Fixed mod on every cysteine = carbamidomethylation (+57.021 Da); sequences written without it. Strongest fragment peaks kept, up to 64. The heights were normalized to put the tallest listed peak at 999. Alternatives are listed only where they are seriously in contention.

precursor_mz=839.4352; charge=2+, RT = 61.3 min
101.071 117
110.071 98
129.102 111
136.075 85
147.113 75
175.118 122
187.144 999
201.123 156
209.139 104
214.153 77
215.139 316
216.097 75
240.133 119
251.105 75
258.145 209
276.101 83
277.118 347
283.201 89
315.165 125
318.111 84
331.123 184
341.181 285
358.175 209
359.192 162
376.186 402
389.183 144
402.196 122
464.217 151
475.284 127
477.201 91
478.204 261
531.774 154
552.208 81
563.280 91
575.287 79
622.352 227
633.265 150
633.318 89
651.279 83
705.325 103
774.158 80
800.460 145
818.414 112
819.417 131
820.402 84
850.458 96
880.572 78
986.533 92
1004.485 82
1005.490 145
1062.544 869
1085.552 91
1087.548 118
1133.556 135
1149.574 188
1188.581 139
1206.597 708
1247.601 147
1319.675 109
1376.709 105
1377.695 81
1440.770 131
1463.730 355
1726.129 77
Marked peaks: y1 147.11, y4 475.28, y5 622.35, y7 850.46, y9 1062.54, y9²⁺ 531.77, y10 1149.57, y10²⁺ 575.29, y11 1206.60, y12 1319.68, y13 1376.71, y14 1463.73, b2 215.14, b4 359.19, y1-H2O 129.10, y11-H2O 1188.58, b4-H2O 341.18, a2 187.14, int(IS) 201.12, int(ISG-H2O) 240.13, int(ISG) 258.15, int(SGLG) 315.17, int(EVF-H2O) 358.18, int(EVF) 376.19, immonium Q 101.07
Best hit: TISGLGSPDEVFQTVK (confidence 0.99)
Molecular formula: C74H120N18O26; Mass error: -3.7 ppm; Share of listed intensity explained: 59%; From protein: UMP-CMP kinase (LOC116299753, A0A6P8I6Z7); Protein positions: 190-205; Observed mass: 1676.856 Da; Residues whose order the peaks leave open: T1-I2, P8-D9, E10-V11, Q13-V15

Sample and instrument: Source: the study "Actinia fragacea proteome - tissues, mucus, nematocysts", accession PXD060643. The sample was sourced from Actinia fragacea. Experimental condition: material: nematocysts; extract: SDT buffer protein extract, trypsin digest. The digestion used trypsin. Data were collected on Q Exactive HF.